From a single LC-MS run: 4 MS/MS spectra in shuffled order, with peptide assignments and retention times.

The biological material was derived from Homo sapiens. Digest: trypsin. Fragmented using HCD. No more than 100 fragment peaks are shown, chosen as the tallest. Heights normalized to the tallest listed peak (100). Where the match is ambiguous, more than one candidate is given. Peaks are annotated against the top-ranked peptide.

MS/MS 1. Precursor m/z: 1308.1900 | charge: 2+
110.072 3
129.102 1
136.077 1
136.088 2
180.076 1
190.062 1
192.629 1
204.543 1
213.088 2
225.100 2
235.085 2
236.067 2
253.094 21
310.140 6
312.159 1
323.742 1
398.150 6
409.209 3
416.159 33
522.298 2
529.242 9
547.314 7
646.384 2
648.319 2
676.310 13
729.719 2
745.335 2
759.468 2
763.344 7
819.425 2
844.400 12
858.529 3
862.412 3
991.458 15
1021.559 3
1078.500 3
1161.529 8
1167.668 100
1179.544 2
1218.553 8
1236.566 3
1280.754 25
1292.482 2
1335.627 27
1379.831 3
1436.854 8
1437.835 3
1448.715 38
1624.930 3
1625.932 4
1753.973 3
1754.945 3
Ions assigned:
110.072 → Imm-H
129.102 → y1-H2O
136.077 → Imm-Y
213.088 → internal PD
225.100 → a2
235.085 → b2-H2O
253.094 → b2
310.140 → internal PPD
312.159 → internal PDV
398.150 → b3-H2O
409.209 → internal PPDV
416.159 → b3
522.298 → internal PPDVL
529.242 → b4
547.314 → y5
646.384 → y6
648.319 → a5
676.310 → b5
745.335 → b6-H2O
759.468 → y7
763.344 → b6
844.400 → b7-H2O
858.529 → y8
862.412 → b7
991.458 → b8
1078.500 → b9
1161.529 → b10-H2O
1167.668 → y11
1179.544 → b10
1218.553 → b11-H2O
1236.566 → b11
1280.754 → y12
1335.627 → b12
1379.831 → y13
1436.854 → y14
1448.715 → b13
1624.930 → y16
1625.932 → y16 13C
1753.973 → y17
First choice: DHYIFSVESTGVLPPDVLVSEAIK (high, 99%)
Eluted at 61.3 min

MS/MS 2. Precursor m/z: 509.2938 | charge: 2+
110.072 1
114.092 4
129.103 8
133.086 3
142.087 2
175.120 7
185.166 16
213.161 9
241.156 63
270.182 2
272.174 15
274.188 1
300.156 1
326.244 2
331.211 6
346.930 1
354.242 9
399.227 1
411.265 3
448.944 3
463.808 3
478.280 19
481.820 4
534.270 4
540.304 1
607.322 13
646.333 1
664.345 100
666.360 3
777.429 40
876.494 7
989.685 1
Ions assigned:
114.092 → a1
142.087 → b1
175.120 → y1
213.161 → a2
241.156 → b2
270.182 → internal VLG
274.188 → y2
300.156 → internal LGE
326.244 → a3
331.211 → y3
354.242 → b3
399.227 → internal VLGE
411.265 → b4
478.280 → y4
540.304 → b5
607.322 → y5
646.333 → y6-H2O
664.345 → y6
777.429 → y7
876.494 → y8
First choice: (ac)-VVLGEFGVR (high, 99%)
Eluted at 51.4 min

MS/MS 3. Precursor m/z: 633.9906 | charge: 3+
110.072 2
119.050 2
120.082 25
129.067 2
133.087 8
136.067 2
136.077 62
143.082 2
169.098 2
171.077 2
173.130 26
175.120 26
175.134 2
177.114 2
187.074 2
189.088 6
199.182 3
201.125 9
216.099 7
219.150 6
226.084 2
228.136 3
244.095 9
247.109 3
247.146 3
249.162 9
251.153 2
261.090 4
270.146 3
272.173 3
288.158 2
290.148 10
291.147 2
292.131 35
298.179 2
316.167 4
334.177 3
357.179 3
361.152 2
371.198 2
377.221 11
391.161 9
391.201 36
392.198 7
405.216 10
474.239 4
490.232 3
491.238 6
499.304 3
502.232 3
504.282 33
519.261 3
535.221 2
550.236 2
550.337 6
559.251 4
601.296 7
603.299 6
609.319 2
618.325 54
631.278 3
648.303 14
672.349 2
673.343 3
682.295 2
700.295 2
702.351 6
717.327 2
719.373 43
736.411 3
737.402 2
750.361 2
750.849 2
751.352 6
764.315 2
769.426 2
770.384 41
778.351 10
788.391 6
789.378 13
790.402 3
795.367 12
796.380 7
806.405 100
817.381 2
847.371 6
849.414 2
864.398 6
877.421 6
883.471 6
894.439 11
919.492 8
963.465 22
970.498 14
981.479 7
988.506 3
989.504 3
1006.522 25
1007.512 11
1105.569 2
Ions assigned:
120.082 → Imm-F
129.067 → b2
136.077 → Imm-Y
171.077 → internal ST-H2O
173.130 → internal SI-CO
175.120 → y1
189.088 → internal ST
201.125 → internal SI
216.099 → internal TN
219.150 → internal FV-CO
226.084 → internal NE-H2O
228.136 → internal IN
244.095 → internal NE
247.146 → internal FV
270.146 → internal SIS-H2O
288.158 → internal SIS
290.148 → y2
292.131 → b3
334.177 → internal GYI
357.179 → internal INE
377.221 → a4
391.161 → internal NEF
391.201 → internal YIN
405.216 → b4
490.232 → internal NEFV
502.232 → b5-NH3
504.282 → y4
519.261 → b5
601.296 → y5-NH3
618.325 → y5
631.278 → b6-NH3
648.303 → b6
702.351 → y6-NH3
719.373 → y6
778.351 → b7-NH3
788.391 → y7-H2O
789.378 → y7-NH3
795.367 → b7
806.405 → y7
877.421 → b8-NH3
894.439 → b8
919.492 → y8
963.465 → b9-H2O
981.479 → b9
988.506 → y9-H2O
989.504 → y9-NH3
1006.522 → y9
First choice: AGYINEFVSISTNLTDR (high, 99%)
Eluted at 52.3 min

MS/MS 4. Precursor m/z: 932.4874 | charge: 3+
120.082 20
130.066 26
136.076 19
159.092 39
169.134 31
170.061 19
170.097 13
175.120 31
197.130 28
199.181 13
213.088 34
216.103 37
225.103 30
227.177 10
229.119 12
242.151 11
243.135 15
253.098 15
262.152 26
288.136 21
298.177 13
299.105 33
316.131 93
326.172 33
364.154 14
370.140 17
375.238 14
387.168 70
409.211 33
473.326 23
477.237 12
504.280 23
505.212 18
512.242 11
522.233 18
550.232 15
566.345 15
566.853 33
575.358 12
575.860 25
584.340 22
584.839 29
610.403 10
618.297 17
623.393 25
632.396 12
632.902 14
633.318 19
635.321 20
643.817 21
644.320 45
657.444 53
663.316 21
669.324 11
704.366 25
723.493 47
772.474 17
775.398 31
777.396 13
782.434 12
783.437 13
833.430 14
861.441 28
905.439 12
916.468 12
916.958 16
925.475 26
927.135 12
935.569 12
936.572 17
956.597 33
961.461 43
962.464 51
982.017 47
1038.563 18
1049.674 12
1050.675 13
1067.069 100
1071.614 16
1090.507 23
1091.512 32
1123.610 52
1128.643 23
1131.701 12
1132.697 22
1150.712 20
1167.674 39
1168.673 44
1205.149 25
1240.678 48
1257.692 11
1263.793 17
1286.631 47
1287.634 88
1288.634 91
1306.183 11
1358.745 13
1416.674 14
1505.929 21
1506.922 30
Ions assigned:
136.076 → Imm-Y
159.092 → Imm-W
175.120 → y1
242.151 → internal ALG
288.136 → a2
316.131 → b2
364.154 → internal EAY
387.168 → b3
473.326 → y4
477.237 → internal EAYL
550.232 → b4
635.321 → a5
657.444 → y6
663.316 → b5
772.474 → y7
833.430 → b7
861.441 → y16++
916.468 → y17-H2O++
916.958 → y17-NH3++
925.475 → y17++
956.597 → y9
982.017 → y18++
1038.563 → y19++
1067.069 → y20++
1071.614 → y10
1123.610 → y21++
1128.643 → y11
1205.149 → y22++
1240.678 → y23++
1257.692 → y12
1358.745 → y13
First choice: WEAYLGLLQAEYTEGDALDALGLKR (high, 99%)
Eluted at 57.3 min